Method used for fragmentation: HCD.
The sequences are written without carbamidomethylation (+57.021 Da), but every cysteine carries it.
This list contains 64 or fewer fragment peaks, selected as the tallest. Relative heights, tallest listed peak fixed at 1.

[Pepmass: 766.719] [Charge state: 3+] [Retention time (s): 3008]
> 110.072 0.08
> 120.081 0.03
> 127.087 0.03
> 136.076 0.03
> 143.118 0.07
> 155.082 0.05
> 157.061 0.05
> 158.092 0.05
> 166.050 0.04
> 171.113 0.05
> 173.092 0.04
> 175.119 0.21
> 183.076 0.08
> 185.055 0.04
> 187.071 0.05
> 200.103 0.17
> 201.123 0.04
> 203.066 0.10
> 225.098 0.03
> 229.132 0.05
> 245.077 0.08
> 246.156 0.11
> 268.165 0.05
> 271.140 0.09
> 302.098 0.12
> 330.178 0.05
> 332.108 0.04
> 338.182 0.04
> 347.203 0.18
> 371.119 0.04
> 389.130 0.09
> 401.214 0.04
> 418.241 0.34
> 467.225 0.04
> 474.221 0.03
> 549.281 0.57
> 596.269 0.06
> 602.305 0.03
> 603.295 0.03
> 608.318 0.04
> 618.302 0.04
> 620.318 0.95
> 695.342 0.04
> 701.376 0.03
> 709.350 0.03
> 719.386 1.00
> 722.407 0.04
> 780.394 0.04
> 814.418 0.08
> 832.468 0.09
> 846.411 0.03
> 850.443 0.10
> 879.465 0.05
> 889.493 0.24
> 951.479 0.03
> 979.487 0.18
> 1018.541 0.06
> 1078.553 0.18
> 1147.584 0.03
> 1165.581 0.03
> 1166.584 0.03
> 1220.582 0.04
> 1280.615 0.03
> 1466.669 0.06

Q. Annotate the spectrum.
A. 175.119: y1 +R; 246.156: y2 +A; 347.203: y3 +T; 418.241: y4 +A; 549.281: y5 +M; 620.318: y6 +A; 719.386: y7 +V; 832.468: y8 +I; 889.493: y9 +G; 1018.541: y10 +E; 1220.582: y12 +SD; 200.103: b2 +AQ; 271.140: b3 +A; 608.318: b6 +ISH; 850.443: b8 +LE; 979.487: b9 +E; 1078.553: b10 +V; 1165.581: b11 +S; 1280.615: b12 +D; 1466.669: b14 +EG; 158.092: y1-NH3; 229.132: y2-NH3; 330.178: y3-NH3; 401.214: y4-NH3; 602.305: y6-H2O; 603.295: y6-NH3; 701.376: y7-H2O; 183.076: b2-NH3; 1147.584: b11-H2O; 143.118: int GI-CO; 155.082: int AT-H2O; 171.113: int GI; 173.092: int AT; 185.055: int SD-H2O; 187.071: int EG; 201.123: int IS; 203.066: int SD; 225.098: int SH; 245.077: int DE; 302.098: int DEG; 332.108: int SDE; 338.182: int ISH; 389.130: int SDEG; 467.225: int SHLE; 110.072: immonium H; 1166.584: b11 13C

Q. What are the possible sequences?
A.
- AQAISHLEEVSDEGIVAMATAR | secure

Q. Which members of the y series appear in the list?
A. y1, y2, y3, y4, y5, y6, y7, y8, y9, y10 and y12.

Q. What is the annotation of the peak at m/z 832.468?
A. At m/z 832.468: y8, corresponding to the last 8 residues (IVAMATAR), charge 1+.

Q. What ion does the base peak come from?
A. m/z 719.386 is assigned as y7, that is, the last 7 residues (VAMATAR), charge 1+.